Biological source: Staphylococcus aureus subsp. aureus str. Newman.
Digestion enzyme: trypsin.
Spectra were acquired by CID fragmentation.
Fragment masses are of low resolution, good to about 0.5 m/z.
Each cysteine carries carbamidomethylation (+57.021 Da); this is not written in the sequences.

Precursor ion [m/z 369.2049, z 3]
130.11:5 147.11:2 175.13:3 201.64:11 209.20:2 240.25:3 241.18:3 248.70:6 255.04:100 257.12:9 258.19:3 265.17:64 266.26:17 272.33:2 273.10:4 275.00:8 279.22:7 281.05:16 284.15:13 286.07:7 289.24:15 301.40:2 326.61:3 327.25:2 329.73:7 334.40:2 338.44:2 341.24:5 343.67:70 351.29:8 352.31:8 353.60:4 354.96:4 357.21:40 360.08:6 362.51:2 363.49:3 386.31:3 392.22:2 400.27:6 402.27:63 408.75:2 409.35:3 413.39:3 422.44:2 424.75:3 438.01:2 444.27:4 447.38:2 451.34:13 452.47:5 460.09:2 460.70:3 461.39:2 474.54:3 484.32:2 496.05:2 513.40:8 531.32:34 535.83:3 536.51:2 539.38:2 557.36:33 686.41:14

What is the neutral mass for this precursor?
Using (m/z − 1.00728) × 3, the mass is 1104.593 Da.

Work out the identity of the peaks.
175.13	y1 +R
289.24	y2 +N
402.27	y3 +L
201.64	y3++
531.32	y4 +E
351.29	y6++ +GI
424.75	y7++ +F
409.35	b7++
513.40	y4-H2O
257.12	y4-H2O++
557.36	b5-H2O
686.41	b6-H2O
343.67	b6-H2O++

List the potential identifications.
{"EKFGIELNR": "99%"}